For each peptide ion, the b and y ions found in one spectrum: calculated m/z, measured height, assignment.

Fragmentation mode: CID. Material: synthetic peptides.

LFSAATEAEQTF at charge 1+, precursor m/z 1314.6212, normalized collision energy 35
591.31[3.0] b6
595.27[1.0] y5
720.36[14.0] b7
724.31[3.0] y6
791.39[11.0] b8
825.36[8.0] y7
896.40[4.0] y8
920.44[25.0] b9
967.44[3.0] y9
1048.49[48.0] b10
1054.47[12.0] y10
1149.54[100.0] b11
1201.54[3.0] y11

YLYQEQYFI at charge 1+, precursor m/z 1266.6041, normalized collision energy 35
440.22[1.0] b3
568.28[3.0] b4
697.32[14.0] b5
699.33[1.0] y5
825.38[24.0] b6
827.39[9.0] y6
988.44[81.0] b7
990.46[11.0] y7
1135.51[100.0] b8

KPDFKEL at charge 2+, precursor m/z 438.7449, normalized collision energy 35
132.10[5.0] y1
226.15[28.0] b2
261.14[10.0] y2
268.66[2.0] y4++
308.68[6.0] b5++
326.17[2.0] y5++
341.18[24.0] b3
373.20[59.0] b6++
374.70[26.0] y6++
389.24[27.0] y3
488.25[24.0] b4
536.31[32.0] y4
616.35[48.0] b5
651.33[30.0] y5
745.39[10.0] b6
748.39[100.0] y6

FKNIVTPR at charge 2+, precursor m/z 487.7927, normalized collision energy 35
175.12[2.0] y1
272.17[6.0] y2
276.17[36.0] b2
373.22[21.0] y3
390.21[9.0] b3
400.74[1.0] b7++
414.26[13.0] y7++
472.29[41.0] y4
503.30[12.0] b4
585.37[22.0] y5
602.37[9.0] b5
699.41[100.0] y6
703.41[3.0] b6

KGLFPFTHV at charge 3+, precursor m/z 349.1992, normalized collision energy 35
223.64[3.0] b4++
255.15[2.0] y2
272.17[18.0] b5++
299.21[17.0] b3
300.66[100.0] y5++
356.19[29.0] y3
374.19[2.0] y6++
446.28[96.0] b4
464.76[1.0] b8++
503.26[42.0] y4
543.33[15.0] b5
600.31[16.0] y5

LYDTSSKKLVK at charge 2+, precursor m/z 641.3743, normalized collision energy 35
246.18[21.8] y2
277.15[27.3] b2
351.75[1.8] y6++
359.27[14.6] y3
392.18[32.7] b3
395.26[7.3] y7++
398.20[1.8] b7++
445.79[61.8] y8++
462.25[3.6] b8++
487.36[27.3] y4
493.23[14.6] b4
503.30[85.4] y9++
518.79[21.8] b9++
568.32[85.4] b10++
580.26[7.3] b5
584.83[76.4] y10++
615.46[36.4] y5
667.29[7.3] b6
702.49[27.3] y6
789.52[38.2] y7
795.39[10.9] b7
890.57[58.2] y8
923.48[23.6] b8
1005.59[89.1] y9
1036.57[34.5] b9
1135.64[100.0] b10
1168.66[3.6] y10

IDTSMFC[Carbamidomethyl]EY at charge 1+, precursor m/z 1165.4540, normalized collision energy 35
330.17[1.0] b3
417.20[5.0] b4
471.15[15.0] y3
548.24[6.0] b5
618.22[34.0] y4
695.31[39.0] b6
749.26[15.0] y5
836.30[12.0] y6
855.34[37.0] b7
937.34[21.0] y7
984.38[100.0] b8
1052.37[2.0] y8